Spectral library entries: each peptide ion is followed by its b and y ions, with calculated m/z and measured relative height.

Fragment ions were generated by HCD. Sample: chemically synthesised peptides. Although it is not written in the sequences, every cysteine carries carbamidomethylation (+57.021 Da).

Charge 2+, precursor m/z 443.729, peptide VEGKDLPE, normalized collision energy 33
148.060	7	y1
229.118	35	b2
245.113	100	y2
358.197	8	y3
414.235	51	b4
529.262	8	b5
601.319	5	y5
642.346	21	b6
658.341	32	y6
787.383	21	y7

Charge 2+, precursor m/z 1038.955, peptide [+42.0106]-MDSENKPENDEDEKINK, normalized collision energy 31
147.113	5	y1
261.156	52	y2
289.085	23	b2
374.240	32	y3
376.117	21	b3
502.335	20	y4
505.160	15	b4
619.203	4	b5
631.377	26	y5
665.810	7	y11++
729.857	11	y12++
746.404	9	y6
747.298	3	b6
786.879	13	y13++
844.351	6	b7
851.400	3	y14++
875.447	11	y7
894.916	25	y15++
908.881	17	b15++
952.429	8	y16++
965.902	17	b16++
973.393	9	b8
990.474	6	y8
1104.517	12	y9
1202.463	11	b10
1233.559	3	y10
1330.612	100	y11
1446.533	12	b12
1458.707	5	y12
1572.750	4	y13
1575.575	10	b13
1703.670	4	b14

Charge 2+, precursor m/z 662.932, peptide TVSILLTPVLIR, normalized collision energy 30
201.123	76	b2
288.155	33	b3
288.203	10	y2
401.239	14	b4
401.287	4	y3
406.274	5	y7++
514.324	5	b5
698.456	2	y6
811.540	100	y7
924.624	56	y8
1037.708	12	y9
1124.740	68	y10

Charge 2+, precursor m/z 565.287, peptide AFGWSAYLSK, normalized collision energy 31
147.113	6	y1
219.113	33	b2
234.145	17	y2
276.134	12	b3
347.229	16	y3
427.724	2	y7++
462.214	2	b4
510.292	11	y4
529.769	1	y9++
581.329	14	y5
668.361	53	y6
854.441	19	y7
911.462	100	y8
1058.531	4	y9

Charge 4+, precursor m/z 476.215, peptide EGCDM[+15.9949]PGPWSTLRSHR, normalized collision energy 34
175.119	21	y1
334.701	1	y5++
380.540	8	y9+++
385.225	2	y6++
399.210	3	y3
428.741	19	y7++
431.899	4	y11+++
462.129	6	b4
521.781	18	y8++
555.311	1	y4
570.307	100	y9++
598.818	21	y10++
609.164	12	b5
647.344	35	y11++
856.475	1	y7

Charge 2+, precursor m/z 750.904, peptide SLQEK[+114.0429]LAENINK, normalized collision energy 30
147.113	22	y1
201.123	40	b2
261.156	88	y2
329.182	29	b3
374.240	20	y3
458.225	18	b4
488.283	46	y4
522.296	7	y8++
564.288	2	b9++
586.817	5	y9++
617.325	50	y5
620.830	1	b10++
650.846	20	y10++
688.362	100	y6
700.362	17	b5
707.388	6	y11++
801.446	81	y7
813.446	16	b6
884.484	8	b7
1013.526	9	b8
1043.584	41	y8
1127.569	6	b9
1172.627	46	y9
1240.653	7	b10
1300.686	12	y10
1354.696	2	b11

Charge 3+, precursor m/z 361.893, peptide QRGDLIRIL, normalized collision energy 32
132.102	7	y1
229.111	3	b4++
245.186	4	y2
285.167	3	b2
342.188	3	b3
401.287	100	y3
420.246	13	b7++
457.215	83	b4
478.306	6	y8++
514.371	84	y4
570.299	19	b5
627.455	15	y5
683.383	7	b6
742.482	2	y6
799.504	8	y7

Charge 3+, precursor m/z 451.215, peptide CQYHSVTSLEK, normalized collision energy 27
147.113	34	y1
238.639	2	y4++
276.155	17	y2
289.096	21	b2
289.163	6	y5++
295.113	29	b4++
338.629	33	b5++
388.163	9	b6++
389.239	13	y3
438.687	7	b7++
450.743	35	y8++
452.160	10	b3
476.271	43	y4
482.203	7	b8++
532.275	53	y9++
577.319	100	y5
589.219	13	b4
596.304	8	y10++
676.251	13	b5
676.388	26	y6
763.420	43	y7
775.319	3	b6
876.367	2	b7
900.479	2	y8
963.399	10	b8

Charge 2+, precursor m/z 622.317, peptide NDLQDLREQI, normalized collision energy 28
132.102	9	y1
230.077	66	b2
260.160	3	y2
343.161	50	b3
507.783	6	y8++
545.304	24	y4
565.296	3	y9++
586.247	7	b5
658.388	36	y5
773.415	75	y6
855.432	9	b7
901.474	100	y7
984.474	10	b8
1014.558	31	y8
1112.533	7	b9
1129.585	6	y9

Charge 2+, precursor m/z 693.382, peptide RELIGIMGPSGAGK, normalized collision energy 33
147.113	46	y1
204.134	100	y2
275.171	32	y3
286.151	9	b2
332.193	46	y4
399.235	10	b3
407.236	4	b7++
419.225	8	y5
435.747	11	b8++
512.319	22	b4
516.278	38	y6
569.341	20	b5
573.299	58	y7
682.425	74	b6
704.340	35	y8
813.465	83	b7
817.424	5	y9
870.487	87	b8
874.445	24	y10
987.529	8	y11
1054.571	20	b10
1100.613	5	y12
1111.593	38	b11
1182.630	45	b12
1229.656	7	y13
1239.651	30	b13

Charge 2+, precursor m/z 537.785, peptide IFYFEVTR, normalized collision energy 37
175.119	36	y1
261.160	17	b2
276.167	5	y2
375.235	14	y3
424.223	1	b3
504.278	21	y4
651.346	48	y5
814.409	100	y6
961.478	32	y7

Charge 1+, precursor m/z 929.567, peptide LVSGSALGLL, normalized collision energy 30
132.102	4	y1
213.160	25	b2
245.186	14	y2
300.192	10	b3
302.207	10	y3
415.292	16	y4
444.245	17	b5
486.329	5	y5
515.282	100	b6
573.361	1	y6
628.366	33	b7
630.382	1	y7
685.388	50	b8
717.414	6	y8
798.472	17	b9